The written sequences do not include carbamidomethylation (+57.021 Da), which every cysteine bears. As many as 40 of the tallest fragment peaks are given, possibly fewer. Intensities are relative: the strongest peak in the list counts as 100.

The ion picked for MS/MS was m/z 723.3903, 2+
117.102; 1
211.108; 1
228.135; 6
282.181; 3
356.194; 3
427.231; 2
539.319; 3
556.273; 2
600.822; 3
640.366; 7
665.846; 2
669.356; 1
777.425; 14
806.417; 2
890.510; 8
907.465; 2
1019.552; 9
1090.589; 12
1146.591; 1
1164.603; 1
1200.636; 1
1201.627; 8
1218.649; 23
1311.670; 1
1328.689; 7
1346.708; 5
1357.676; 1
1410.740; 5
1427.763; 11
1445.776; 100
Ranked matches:
  VQQAELHTGSLPR[Label:13C(6)15N(4)] (99%)
PTMs: a heavy SILAC label on R13 | Chemical formula: C55[13C]6H102N16[15N]4O20 | Precursor mass error: -0.1 ppm | Intensity explained: 91% | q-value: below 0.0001 | Protein: Acetyl-CoA carboxylase 1 (ACACA, Q13085) | Protein positions: 826-838 | Observed mass: 1444.766 Da
Fragment annotation:
117.102; 1 = ?
211.108; 1 = b2-NH3
228.135; 6 = b2
282.181; 3 = y2
356.194; 3 = b3
427.231; 2 = b4
539.319; 3 = y5
556.273; 2 = b5
600.822; 3 = y11-H2O++
640.366; 7 = y6
665.846; 2 = ?
669.356; 1 = b6
777.425; 14 = y7
806.417; 2 = b7
890.510; 8 = y8
907.465; 2 = b8
1019.552; 9 = y9
1090.589; 12 = y10
1146.591; 1 = b11-H2O
1164.603; 1 = b11
1200.636; 1 = y11-H2O
1201.627; 8 = y11-NH3
1218.649; 23 = y11
1311.670; 1 = ?
1328.689; 7 = y12-H2O
1346.708; 5 = y12
1357.676; 1 = ?
1410.740; 5 = ?
1427.763; 11 = ?
1445.776; 100 = precursor

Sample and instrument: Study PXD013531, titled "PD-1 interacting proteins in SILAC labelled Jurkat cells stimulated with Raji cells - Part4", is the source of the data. The sample was sourced from Homo sapiens. Protein digestion was performed with trypsin. Spectrometer: Orbitrap Fusion Lumos. Peaks come from MaxQuant's processed lists, in which most multiply charged fragments are given as 1+.